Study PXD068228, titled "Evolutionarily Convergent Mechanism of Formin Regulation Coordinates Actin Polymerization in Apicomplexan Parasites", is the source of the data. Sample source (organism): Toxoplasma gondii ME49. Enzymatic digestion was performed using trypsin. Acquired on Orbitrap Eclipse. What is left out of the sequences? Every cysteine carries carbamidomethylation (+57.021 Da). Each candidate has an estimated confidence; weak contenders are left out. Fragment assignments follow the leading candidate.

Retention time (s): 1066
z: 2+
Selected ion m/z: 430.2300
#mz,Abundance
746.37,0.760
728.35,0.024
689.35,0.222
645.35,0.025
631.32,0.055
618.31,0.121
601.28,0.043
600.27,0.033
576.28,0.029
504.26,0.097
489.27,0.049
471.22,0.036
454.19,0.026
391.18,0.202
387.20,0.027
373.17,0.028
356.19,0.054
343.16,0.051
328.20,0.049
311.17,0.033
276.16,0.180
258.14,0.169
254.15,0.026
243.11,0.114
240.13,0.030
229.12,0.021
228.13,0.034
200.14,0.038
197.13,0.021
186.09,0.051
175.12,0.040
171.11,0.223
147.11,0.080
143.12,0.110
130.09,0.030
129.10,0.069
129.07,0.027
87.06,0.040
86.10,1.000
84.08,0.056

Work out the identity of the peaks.
147.11 [y1 +K]; 276.16 [y2 +E]; 391.18 [y3 +D]; 504.26 [y4 +I]; 618.31 [y5 +N]; 689.35 [y6 +A]; 746.37 [y7 +G]; 171.11 [b2 +LG]; 356.19 [b4 +AN]; 129.10 [y1-H2O]; 130.09 [y1-NH3]; 258.14 [y2-H2O]; 373.17 [y3-H2O]; 601.28 [y5-NH3]; 143.12 [a2]; 328.20 [a4]; 129.07 [int GA]; 186.09 [int AN]; 200.14 [int NI-CO]; 228.13 [int NI]; 229.12 [int ID]; 243.11 [int GAN]; 343.16 [int NID]; 84.08 [Imm-K-NH3]; 86.10 [Imm-L/I]; 87.06 [Imm-N]

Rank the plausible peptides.
LGANIDEK (firm)

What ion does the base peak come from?
m/z: 86.10 | Ion: Imm-L/I | Description: the immonium ion of leucine or isoleucine

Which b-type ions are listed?
b2 and b4.

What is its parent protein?
FAD Malate-dehydrogenase (MDH-FAD) (TGME49_288500, S8GHC9), residues 528 to 535.